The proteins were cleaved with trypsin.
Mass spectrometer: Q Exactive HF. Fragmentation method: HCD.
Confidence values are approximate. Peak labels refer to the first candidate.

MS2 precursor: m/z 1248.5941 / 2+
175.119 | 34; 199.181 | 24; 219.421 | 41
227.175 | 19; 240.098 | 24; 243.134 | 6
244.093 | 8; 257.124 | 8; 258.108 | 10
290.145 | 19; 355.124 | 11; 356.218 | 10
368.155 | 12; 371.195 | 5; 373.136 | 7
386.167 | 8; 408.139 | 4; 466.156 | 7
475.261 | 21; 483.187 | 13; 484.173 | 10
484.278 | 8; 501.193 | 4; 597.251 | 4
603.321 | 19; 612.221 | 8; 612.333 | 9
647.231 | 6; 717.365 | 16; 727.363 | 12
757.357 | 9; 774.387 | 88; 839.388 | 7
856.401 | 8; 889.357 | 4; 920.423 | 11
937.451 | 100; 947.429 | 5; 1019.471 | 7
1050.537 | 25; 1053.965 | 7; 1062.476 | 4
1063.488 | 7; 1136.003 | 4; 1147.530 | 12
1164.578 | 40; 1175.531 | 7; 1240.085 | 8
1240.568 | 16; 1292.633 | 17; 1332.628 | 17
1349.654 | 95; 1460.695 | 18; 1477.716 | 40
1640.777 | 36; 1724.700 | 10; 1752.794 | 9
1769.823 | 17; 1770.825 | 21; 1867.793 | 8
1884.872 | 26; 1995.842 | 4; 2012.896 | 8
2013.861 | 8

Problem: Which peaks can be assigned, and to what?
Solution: {"y1": 175.12, "y2": 290.15, "y3": 475.26, "y4": 603.32, "y5": 717.37, "y6": 774.39, "y7": 937.45, "y8": 1050.54, "y9": 1164.58, "y10": 1292.63, "y11": 1349.65, "y12": 1477.72, "y13": 1640.78, "y14": 1769.82, "y16": 2012.90, "b2": 227.18, "b3": 356.22, "b4": 484.28, "b5": 612.33, "b6": 727.36, "b7": 856.40, "b8": 1019.47, "b9": 1147.53, "y6-NH3": 757.36, "y7-NH3": 920.42, "y12-NH3": 1460.70, "y14-NH3": 1752.79, "y17-NH3 2+": 1062.48, "b7-NH3": 839.39, "a2": 199.18, "precursor-NH3 2+": 1240.09, "int. EQ-H2O": 240.10, "int. LE": 243.13, "int. QD": 244.09, "int. QQ": 257.12, "int. EQ": 258.11, "int. QDE-H2O": 355.12, "int. EQQ-H2O": 368.16, "int. LEQ": 371.20, "int. QDE": 373.14, "int. EQQ": 386.17, "int. DEY": 408.14, "int. EQQD": 501.19, "y14 isotope": 1770.83}

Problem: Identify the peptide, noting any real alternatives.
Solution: {"LLEQQDEYQGQNIYGNQK(+57.02)DR": "probable, 90%"}

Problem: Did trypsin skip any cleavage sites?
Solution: No missed sites.

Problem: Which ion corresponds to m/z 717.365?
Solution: The ion y5 gives the peak at m/z 717.365; it corresponds to the last 5 residues (NQKDR), charge 1+.